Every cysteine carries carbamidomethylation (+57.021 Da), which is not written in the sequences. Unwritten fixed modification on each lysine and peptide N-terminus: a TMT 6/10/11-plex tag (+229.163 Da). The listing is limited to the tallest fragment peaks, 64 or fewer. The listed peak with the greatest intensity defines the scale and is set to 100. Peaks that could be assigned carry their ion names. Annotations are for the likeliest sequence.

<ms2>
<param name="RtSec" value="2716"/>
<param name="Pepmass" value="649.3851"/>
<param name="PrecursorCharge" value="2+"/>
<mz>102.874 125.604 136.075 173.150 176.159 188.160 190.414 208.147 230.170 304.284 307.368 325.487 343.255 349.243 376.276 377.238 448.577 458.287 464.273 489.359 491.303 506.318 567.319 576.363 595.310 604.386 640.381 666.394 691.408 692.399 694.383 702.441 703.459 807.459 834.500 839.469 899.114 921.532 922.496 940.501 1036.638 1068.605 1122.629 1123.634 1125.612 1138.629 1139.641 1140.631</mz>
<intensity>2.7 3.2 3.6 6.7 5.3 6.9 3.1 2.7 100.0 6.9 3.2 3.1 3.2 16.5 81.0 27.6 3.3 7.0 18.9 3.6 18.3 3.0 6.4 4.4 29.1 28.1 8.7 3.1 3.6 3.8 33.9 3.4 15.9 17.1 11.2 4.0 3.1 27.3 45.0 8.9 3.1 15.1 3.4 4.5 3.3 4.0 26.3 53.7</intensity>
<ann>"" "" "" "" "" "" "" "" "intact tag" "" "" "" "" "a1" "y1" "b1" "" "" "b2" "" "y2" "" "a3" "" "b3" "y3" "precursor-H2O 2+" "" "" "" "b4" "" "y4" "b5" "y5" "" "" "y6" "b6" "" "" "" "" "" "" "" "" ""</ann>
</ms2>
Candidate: FSMVIDK (very high)
Molecular formula: C54[13C]8H102N10[15N]2O15S; Calculated monoisotopic mass: 1296.7517 Da; From protein: Peroxiredoxin-5, mitochondrial (Prdx5, Q9R063); Position in protein: 180-186; Species: Rattus norvegicus; Measured neutral mass: 1296.756 Da

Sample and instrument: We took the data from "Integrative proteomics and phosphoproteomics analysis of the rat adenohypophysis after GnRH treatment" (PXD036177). Taxonomy: Rattus norvegicus. Conditions of this sample: material: adenohypophysis; multiplexed conditions: negative control and GnRH (gonadorelin) treated. The peptides come from proteins digested with trypsin. The instrument was Q Exactive HF, and the fragmentation method was HCD.